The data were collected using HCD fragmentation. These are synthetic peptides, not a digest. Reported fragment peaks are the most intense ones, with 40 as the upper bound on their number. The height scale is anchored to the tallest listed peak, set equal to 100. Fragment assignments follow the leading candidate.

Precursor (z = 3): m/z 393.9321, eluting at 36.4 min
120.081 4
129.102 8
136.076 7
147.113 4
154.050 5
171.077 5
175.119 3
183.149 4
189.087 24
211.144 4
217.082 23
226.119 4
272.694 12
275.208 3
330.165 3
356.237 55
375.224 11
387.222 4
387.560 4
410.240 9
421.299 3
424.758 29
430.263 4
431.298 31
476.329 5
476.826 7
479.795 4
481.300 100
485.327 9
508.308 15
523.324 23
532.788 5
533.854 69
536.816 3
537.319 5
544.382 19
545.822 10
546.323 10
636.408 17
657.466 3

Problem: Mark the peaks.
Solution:
y1-H2O: 129.102
y1: 147.113
a2: 183.149
b2: 211.144
y5++: 272.694
y2: 275.208
y10+++: 356.237
b4: 410.240
y8++: 421.299
y4: 431.298
y9++: 485.327
b5: 523.324
y10++: 533.854
y5: 544.382
b6: 636.408
y6: 657.466

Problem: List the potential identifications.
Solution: LPQALIIGVKK (near certain)